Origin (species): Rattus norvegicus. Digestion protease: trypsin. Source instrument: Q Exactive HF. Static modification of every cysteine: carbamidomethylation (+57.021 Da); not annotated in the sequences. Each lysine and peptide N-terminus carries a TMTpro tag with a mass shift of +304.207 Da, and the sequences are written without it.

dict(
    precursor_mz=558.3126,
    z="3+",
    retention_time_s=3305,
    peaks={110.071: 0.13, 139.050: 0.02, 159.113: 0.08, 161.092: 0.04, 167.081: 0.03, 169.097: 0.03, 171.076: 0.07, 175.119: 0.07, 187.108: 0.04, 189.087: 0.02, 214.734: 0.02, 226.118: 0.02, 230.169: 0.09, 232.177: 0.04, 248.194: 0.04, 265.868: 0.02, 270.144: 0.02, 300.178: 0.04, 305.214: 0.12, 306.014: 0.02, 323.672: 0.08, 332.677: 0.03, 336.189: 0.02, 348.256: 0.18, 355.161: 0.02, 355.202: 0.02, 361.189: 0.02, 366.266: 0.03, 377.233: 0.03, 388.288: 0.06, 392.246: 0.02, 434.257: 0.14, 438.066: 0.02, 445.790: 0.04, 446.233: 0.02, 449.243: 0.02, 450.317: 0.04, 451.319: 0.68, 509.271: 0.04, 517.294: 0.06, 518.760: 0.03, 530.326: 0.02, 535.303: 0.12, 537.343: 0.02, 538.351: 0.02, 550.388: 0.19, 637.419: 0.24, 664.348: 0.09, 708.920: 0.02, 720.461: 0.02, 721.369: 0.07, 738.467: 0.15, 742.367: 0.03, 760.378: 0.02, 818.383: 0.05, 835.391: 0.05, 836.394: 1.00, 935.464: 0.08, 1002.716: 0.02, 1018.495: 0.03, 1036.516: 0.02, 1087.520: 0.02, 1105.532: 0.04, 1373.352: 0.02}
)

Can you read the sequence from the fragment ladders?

Precursor (3+) at m/z 558.3126: neutral mass 1671.916 Da.

y series, reading in from the C-terminus, initial value water plus a proton (19.018):
y1 451.319: +432.301 = K(+304.21)
y2 550.388: +99.069 = V
y3 637.419: +87.031 = S
y4 738.467: +101.048 = T
Spacing between the final y ion and MH+: 934.46 = a gap that this step does not resolve

b ladder, starting at 1.007 for a proton, read from the N-terminus:
b1 434.257: +433.250 = E with the terminal +304.21
b2 535.303: +101.046 = T
b3 664.348: +129.045 = E
b4 721.369: +57.021 = G
b5 836.394: +115.025 = D
b6 935.464: +99.070 = V
b7 1036.516: +101.052 = T
The gap from the last b ion to the whole peptide (MH+, less water) is 618.40, which corresponds to possibly K(+304.21) + W (order not shown)

ETEGDVTSVK is the matched peptide, and its calculated mass is 1671.918 Da.

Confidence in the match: firm, 99%
Peak assignments:
- 836.39: b5
- 451.32: y1
- 637.42: y3
- 550.39: y2
- 738.47: y4
- 434.26: b1
- 305.21: cleaved tag
- 535.30: b2
- 664.35: b3
- 935.46: b6
- 159.11: int(SV-CO)
- 721.37: b4
- 171.08: int(TS-H2O)
- 517.29: b2-H2O
- 818.38: b5-H2O
- 161.09: int(TS-CO)
- 1105.53: b8-H2O
- 187.11: int(SV)
- 169.10: int(SV-H2O)
- 1018.50: b7-H2O
- 1036.52: b7
- 189.09: int(TS)
- 720.46: y4-H2O